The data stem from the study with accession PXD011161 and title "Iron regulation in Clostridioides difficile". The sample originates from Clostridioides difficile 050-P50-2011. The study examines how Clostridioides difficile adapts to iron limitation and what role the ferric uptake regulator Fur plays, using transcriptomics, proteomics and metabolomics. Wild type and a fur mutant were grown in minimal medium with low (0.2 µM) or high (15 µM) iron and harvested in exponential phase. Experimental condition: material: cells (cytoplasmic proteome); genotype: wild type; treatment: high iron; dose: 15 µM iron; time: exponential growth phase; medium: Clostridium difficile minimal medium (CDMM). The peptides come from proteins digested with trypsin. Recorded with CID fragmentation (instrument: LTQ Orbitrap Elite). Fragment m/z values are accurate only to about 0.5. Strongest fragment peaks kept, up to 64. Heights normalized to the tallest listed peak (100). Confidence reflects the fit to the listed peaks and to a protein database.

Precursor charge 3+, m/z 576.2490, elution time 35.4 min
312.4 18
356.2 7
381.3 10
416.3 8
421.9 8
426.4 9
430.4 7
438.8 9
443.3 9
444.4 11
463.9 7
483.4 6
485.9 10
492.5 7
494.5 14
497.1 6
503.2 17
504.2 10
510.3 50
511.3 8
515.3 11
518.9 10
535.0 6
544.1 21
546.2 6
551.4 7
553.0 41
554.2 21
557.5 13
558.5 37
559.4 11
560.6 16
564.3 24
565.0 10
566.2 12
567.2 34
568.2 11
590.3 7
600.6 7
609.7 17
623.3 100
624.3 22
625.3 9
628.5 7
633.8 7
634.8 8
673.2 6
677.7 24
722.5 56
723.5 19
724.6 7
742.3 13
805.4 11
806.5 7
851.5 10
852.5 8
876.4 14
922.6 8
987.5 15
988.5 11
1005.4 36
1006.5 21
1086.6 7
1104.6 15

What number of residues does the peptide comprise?
Its length is 15 residues.

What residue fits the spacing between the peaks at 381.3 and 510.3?
The gap amounts to 129.0; the matching residue is glutamate (E) at residue mass 129.0.

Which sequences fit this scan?
  EDESETNAEVIEM(+15.99)SK: confident, 99%

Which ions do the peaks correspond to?
  312.4 y5++
  356.2 b3-H2O
  381.3 y3
  426.4 y7++
  438.8 b8++
  503.2 b9++
  510.3 y4
  511.3 y4 M+1
  518.9 y9++
  553.0 b10++
  590.3 b5
  623.3 y5
  624.3 y5 M+1
  633.8 y11++
  673.2 b6-H2O
  677.7 y12++
  722.5 y6
  723.5 y6 M+1
  805.4 b7
  806.5 b7 M+1
  851.5 y7
  876.4 b8
  922.6 y8
  1005.4 b9
  1006.5 b9 M+1
  1086.6 b10-H2O
  1104.6 b10

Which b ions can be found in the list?
b5, b7, b8, b9 and b10.

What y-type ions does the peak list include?
y3, y4, y5, y6, y7, y8, y9, y11 and y12.

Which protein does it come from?
PTS system glucose-specific transporter subunit IIBC (ptsG_4, A0AB74R5L4), residues 410 to 424 (other genes whose proteins hold it: 2).